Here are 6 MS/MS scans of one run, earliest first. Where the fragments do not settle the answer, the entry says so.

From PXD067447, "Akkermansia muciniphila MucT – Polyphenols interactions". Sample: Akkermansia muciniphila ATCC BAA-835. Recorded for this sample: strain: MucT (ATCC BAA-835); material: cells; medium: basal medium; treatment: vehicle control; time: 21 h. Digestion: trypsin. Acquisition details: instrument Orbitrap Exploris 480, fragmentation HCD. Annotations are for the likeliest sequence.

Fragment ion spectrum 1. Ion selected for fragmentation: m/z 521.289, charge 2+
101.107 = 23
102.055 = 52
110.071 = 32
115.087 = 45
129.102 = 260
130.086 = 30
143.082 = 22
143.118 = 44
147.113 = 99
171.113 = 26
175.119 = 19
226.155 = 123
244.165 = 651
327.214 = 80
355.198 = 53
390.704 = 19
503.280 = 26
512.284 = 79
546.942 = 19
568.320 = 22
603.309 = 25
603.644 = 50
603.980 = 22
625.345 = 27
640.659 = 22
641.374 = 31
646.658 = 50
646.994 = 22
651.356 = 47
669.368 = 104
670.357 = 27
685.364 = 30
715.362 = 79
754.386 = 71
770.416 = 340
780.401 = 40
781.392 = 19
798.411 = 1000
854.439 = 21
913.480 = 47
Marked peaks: no assignments
Rank 1: none found

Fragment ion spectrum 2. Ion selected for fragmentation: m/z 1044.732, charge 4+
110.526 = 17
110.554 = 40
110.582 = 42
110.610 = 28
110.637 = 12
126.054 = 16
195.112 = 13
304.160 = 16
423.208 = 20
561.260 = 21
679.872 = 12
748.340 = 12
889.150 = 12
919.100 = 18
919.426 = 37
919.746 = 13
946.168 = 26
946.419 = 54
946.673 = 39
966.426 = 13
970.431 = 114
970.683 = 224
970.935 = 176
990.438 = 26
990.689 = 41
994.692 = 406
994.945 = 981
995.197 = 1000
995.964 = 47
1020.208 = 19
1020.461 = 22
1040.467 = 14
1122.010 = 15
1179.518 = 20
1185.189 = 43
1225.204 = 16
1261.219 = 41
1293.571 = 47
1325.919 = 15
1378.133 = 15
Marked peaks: no assignments
Rank 1: no confident match

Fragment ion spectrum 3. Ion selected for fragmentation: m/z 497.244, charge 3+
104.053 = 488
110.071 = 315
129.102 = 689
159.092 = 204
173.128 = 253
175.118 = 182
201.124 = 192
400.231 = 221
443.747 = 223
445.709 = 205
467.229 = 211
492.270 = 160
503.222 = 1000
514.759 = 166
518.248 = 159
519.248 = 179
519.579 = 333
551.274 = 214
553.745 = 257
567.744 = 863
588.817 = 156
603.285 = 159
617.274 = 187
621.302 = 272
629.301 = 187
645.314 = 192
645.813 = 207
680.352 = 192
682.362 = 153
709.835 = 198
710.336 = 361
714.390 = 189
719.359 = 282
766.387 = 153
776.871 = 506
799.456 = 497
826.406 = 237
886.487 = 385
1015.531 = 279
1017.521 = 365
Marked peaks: no assignments
Rank 1: no reliable match

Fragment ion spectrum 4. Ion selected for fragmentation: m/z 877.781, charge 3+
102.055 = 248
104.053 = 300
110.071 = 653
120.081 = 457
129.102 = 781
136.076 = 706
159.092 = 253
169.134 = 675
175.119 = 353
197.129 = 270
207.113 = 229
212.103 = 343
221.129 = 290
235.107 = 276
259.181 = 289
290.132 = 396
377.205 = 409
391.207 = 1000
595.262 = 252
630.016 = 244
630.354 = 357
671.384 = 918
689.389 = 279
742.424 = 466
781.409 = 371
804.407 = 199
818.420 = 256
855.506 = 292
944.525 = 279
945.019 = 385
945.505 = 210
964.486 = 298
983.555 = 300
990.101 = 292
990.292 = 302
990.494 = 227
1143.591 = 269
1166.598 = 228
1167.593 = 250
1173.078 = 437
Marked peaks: no assignments
Rank 1: no reliable match

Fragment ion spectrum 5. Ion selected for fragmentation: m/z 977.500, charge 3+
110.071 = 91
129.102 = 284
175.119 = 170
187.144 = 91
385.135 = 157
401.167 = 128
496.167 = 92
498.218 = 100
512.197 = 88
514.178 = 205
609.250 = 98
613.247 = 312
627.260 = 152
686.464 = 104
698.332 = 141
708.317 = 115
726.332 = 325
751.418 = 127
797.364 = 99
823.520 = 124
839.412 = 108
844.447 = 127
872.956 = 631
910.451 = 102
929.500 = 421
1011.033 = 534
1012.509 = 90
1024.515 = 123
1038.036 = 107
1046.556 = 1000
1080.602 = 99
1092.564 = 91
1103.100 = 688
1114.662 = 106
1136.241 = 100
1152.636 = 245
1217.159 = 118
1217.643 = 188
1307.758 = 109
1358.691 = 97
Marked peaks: 726.332 = y6; 839.412 = y7; 1046.556 = b18++; 1103.100 = b19++; 129.102 = y1-H2O; 708.317 = y6-H2O; 751.418 = b13-H2O++; 844.447 = b15-H2O++; 1038.036 = b18-NH3++
Rank 1: LELIEDVLLNRNPDATERLTDYAEK
Conf.: 30%

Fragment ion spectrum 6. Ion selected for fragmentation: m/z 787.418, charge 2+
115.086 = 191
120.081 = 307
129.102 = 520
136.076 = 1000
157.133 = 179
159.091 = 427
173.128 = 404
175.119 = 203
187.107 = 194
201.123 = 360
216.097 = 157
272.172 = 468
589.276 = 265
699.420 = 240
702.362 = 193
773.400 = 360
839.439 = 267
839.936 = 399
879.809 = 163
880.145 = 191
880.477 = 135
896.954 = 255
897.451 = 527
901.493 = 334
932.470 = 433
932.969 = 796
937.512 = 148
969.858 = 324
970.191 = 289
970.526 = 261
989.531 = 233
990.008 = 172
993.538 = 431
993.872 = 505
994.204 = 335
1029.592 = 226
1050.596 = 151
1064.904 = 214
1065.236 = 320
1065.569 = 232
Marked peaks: 175.119 = y1; 272.172 = y2; 201.123 = b2; 173.128 = a2; 159.091 = W immonium
Rank 1: TVMAVK[+42.0106]GGSWRSPR
Conf.: 35%
Another precursor seems to contribute: EGWNTSIDCYLADGGYEELKKALGMEPR, charge 4, m/z 787.12; its peaks: 589.276 = y5; 702.362 = y6; 773.400 = y7; 901.493 = y8; 1029.592 = y9